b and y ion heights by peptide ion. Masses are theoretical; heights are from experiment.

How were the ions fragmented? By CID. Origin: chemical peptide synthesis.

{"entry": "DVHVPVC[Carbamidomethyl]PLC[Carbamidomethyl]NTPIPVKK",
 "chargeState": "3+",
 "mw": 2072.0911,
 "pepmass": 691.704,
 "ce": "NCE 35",
 "ions": [[215.103,1,"b2"],[226.119,1,"b4++"],[236.168,1,"y4++"],[275.208,1,"y2"],[292.710,1,"y5++"],[324.179,1,"b6++"],[341.237,1,"y6++"],[352.162,16,"b3"],[374.276,1,"y3"],[404.195,1,"b7++"],[451.230,14,"b4"],[452.721,5,"b8++"],[471.329,8,"y4"],[509.263,2,"b9++"],[528.797,2,"y9++"],[548.283,2,"b5"],[584.413,4,"y5"],[585.339,3,"y10++"],[589.278,3,"b10++"],[633.866,8,"y11++"],[646.300,3,"b11++"],[647.351,10,"b6"],[681.466,15,"y6"],[713.881,5,"y12++"],[745.350,2,"b13++"],[763.415,2,"y13++"],[782.513,3,"y7"],[801.892,4,"b14++"],[807.382,8,"b7"],[811.941,100,"y14++"],[850.418,2,"b15++"],[861.476,27,"y15++"],[896.556,6,"y8"],[899.953,2,"b16++"],[904.435,1,"b8"],[930.005,8,"y16++"],[964.000,2,"b17++"],[979.539,1,"y17++"],[1017.519,3,"b9"],[1056.587,5,"y9"],[1169.671,1,"y10"],[1177.549,1,"b10"],[1266.724,2,"y11"],[1291.592,1,"b11"],[1392.640,1,"b12"],[1426.755,1,"y12"],[1602.777,1,"b14"],[1622.876,1,"y14"],[1699.829,1,"b15"]]}

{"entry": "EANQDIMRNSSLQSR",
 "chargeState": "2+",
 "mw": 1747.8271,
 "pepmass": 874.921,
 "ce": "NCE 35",
 "ions": [[262.151,1,"y2"],[315.130,1,"b3"],[390.210,2,"y3"],[396.204,1,"y7++"],[443.188,2,"b4"],[474.254,1,"y8++"],[503.294,2,"y4"],[539.775,1,"y9++"],[558.215,2,"b5"],[580.262,1,"b10++"],[590.326,6,"y5"],[596.317,100,"y10++"],[653.830,7,"y11++"],[671.299,2,"b6"],[677.358,9,"y6"],[680.320,1,"b12++"],[717.860,3,"y12++"],[744.349,1,"b13++"],[774.881,9,"y13++"],[787.865,1,"b14++"],[791.401,17,"y7"],[802.340,5,"b7"],[810.400,63,"y14++"],[947.502,1,"y8"],[958.441,6,"b8"],[1072.484,4,"b9"],[1078.542,1,"y9"],[1159.516,4,"b10"],[1191.626,2,"y10"],[1246.548,4,"b11"],[1306.653,1,"y11"],[1359.632,5,"b12"],[1434.712,1,"y12"],[1487.691,4,"b13"],[1548.755,1,"y13"],[1574.723,5,"b14"],[1619.792,1,"y14"]]}

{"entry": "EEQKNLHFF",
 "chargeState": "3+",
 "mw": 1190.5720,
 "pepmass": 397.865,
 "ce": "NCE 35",
 "ions": [[166.086,68,"y1"],[258.127,6,"b4++"],[259.092,4,"b2"],[282.152,9,"y4++"],[313.155,20,"y2"],[339.174,24,"y5++"],[403.221,83,"y6++"],[440.220,3,"b7++"],[450.214,100,"y3"],[467.251,38,"y7++"],[513.754,35,"b8++"],[531.772,4,"y8++"],[563.298,34,"y4"],[629.289,18,"b5"],[677.341,14,"y5"]]}

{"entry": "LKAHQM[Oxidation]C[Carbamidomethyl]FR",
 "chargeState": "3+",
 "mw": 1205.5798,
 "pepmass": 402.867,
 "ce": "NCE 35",
 "ions": [[157.115,2,"b3++"],[175.119,8,"y1"],[225.645,1,"b4++"],[242.186,4,"b2"],[289.674,5,"b5++"],[313.223,3,"b3"],[315.130,4,"y4++"],[322.187,6,"y2"],[363.192,8,"b6++"],[379.160,15,"y5++"],[443.207,5,"b7++"],[447.689,9,"y6++"],[450.282,13,"b4"],[482.218,14,"y3"],[483.208,100,"y7++"],[516.741,7,"b8++"],[547.255,34,"y8++"],[578.341,2,"b5"],[629.253,4,"y4"],[725.376,1,"b6"],[757.312,5,"y5"],[894.371,1,"y6"],[965.408,1,"y7"]]}

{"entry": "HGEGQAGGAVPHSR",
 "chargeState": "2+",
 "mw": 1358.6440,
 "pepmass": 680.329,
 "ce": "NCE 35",
 "ions": [[195.088,1,"b2"],[262.151,2,"y2"],[319.138,1,"b7++"],[381.152,2,"b4"],[399.210,1,"y3"],[426.228,1,"y9++"],[496.263,100,"y4"],[509.210,28,"b5"],[518.768,5,"y11++"],[580.247,8,"b6"],[583.289,17,"y12++"],[595.331,11,"y5"],[611.800,37,"y13++"],[637.269,5,"b7"],[666.368,16,"y6"],[694.290,2,"b8"],[723.390,4,"y7"],[765.327,6,"b9"],[780.411,32,"y8"],[851.448,35,"y9"],[864.396,73,"b10"],[961.449,5,"b11"],[979.507,6,"y10"],[1036.528,36,"y11"],[1098.508,3,"b12"],[1165.571,13,"y12"],[1185.540,2,"b13"],[1222.592,16,"y13"]]}

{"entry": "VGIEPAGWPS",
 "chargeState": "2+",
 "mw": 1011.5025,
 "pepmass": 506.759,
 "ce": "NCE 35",
 "ions": [[157.097,1,"b2"],[203.103,24,"y2"],[270.181,12,"b3"],[389.182,13,"y3"],[399.224,94,"b4"],[446.203,13,"y4"],[496.277,18,"b5"],[517.241,5,"y5"],[567.314,12,"b6"],[614.293,86,"y6"],[624.335,10,"b7"],[743.336,15,"y7"],[810.414,100,"b8"],[856.420,6,"y8"],[913.441,5,"y9"]]}

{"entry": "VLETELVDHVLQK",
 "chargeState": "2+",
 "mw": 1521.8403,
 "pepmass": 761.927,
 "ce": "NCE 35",
 "ions": [[213.160,1,"b2"],[275.171,6,"y2"],[342.202,13,"b3"],[370.208,1,"y6++"],[388.255,22,"y3"],[419.743,1,"y7++"],[443.250,7,"b4"],[476.285,4,"y8++"],[487.324,19,"y4"],[518.769,3,"b9++"],[540.806,2,"y9++"],[568.303,4,"b10++"],[572.293,18,"b5"],[591.330,43,"y10++"],[624.383,48,"y5"],[655.851,87,"y11++"],[685.377,22,"b6"],[688.875,1,"b12++"],[712.393,37,"y12++"],[739.410,100,"y6"],[784.445,9,"b7"],[838.478,80,"y7"],[899.472,11,"b8"],[951.562,77,"y8"],[1036.531,24,"b9"],[1080.605,36,"y9"],[1135.599,49,"b10"],[1181.652,36,"y10"],[1248.683,59,"b11"],[1310.695,24,"y11"],[1376.742,41,"b12"],[1423.779,1,"y12"]]}

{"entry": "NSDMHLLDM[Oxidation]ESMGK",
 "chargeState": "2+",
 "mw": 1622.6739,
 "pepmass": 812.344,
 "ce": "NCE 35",
 "ions": [[317.109,7,"b3"],[335.175,7,"y3"],[406.192,1,"b7++"],[407.159,1,"y7++"],[422.207,15,"y4"],[448.150,2,"b4"],[520.244,3,"y9++"],[537.223,7,"b9++"],[551.249,7,"y5"],[585.209,22,"b5"],[588.773,7,"y10++"],[654.293,50,"y11++"],[698.285,100,"y6"],[698.293,100,"b6"],[711.807,29,"y12++"],[755.323,29,"y13++"],[813.312,1,"y7"],[926.396,81,"y8"],[926.404,81,"b8"],[1039.480,35,"y9"],[1073.439,6,"b9"],[1176.539,24,"y10"],[1202.482,15,"b10"],[1289.514,7,"b11"],[1307.579,8,"y11"],[1420.554,10,"b12"],[1422.606,4,"y12"],[1477.576,8,"b13"]]}

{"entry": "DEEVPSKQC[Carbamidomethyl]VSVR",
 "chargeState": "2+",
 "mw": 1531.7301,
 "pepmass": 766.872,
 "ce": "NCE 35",
 "ions": [[245.077,9,"b2"],[274.187,1,"y2"],[361.219,3,"y3"],[374.119,24,"b3"],[393.187,1,"b7++"],[438.740,2,"y7++"],[457.217,1,"b8++"],[460.288,2,"y4"],[473.188,7,"b4"],[482.256,3,"y8++"],[530.782,48,"y9++"],[537.232,1,"b9++"],[570.241,1,"b5"],[580.316,29,"y10++"],[620.318,24,"y5"],[630.282,1,"b11++"],[644.838,11,"y11++"],[657.273,1,"b6"],[709.359,18,"y12++"],[748.377,17,"y6"],[785.368,1,"b7"],[876.472,3,"y7"],[913.426,2,"b8"],[963.504,5,"y8"],[1060.557,100,"y9"],[1073.457,1,"b9"],[1159.625,2,"y10"],[1172.525,1,"b10"],[1259.557,1,"b11"],[1288.668,1,"y11"],[1358.626,1,"b12"]]}

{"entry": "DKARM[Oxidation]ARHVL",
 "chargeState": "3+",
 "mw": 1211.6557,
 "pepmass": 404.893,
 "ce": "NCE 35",
 "ions": [[132.102,8,"y1"],[158.087,1,"b3++"],[231.170,17,"y2"],[236.137,2,"b4++"],[244.129,5,"b2"],[298.187,6,"y5++"],[315.166,2,"b3"],[345.174,35,"b6++"],[368.229,14,"y3"],[371.705,17,"y6++"],[423.224,13,"b7++"],[449.756,9,"y7++"],[471.267,3,"b4"],[485.274,97,"y8++"],[491.754,100,"b8++"],[524.330,5,"y4"],[541.288,96,"b9++"],[549.322,23,"y9++"],[595.367,2,"y5"],[618.303,1,"b5"],[689.340,1,"b6"],[742.403,1,"y6"],[845.441,1,"b7"],[969.541,1,"y8"]]}